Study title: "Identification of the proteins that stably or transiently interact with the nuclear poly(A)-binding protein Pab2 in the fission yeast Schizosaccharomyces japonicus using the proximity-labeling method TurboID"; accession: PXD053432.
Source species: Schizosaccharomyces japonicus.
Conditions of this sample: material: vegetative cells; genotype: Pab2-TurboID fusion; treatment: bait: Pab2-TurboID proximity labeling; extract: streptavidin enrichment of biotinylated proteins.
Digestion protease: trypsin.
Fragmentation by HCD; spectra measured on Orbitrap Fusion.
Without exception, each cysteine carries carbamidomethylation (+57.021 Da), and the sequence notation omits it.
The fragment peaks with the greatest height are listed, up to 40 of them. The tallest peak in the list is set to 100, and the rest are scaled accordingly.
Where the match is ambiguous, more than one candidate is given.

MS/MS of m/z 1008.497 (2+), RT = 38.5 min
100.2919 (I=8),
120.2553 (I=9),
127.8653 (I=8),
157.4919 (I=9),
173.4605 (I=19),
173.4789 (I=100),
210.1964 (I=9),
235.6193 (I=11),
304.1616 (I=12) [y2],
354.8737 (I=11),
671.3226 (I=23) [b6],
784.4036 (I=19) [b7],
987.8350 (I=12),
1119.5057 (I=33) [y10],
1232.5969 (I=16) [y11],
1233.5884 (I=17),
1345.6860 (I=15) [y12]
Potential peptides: {"IVEEEALLSTGQNNVDER": 0.60}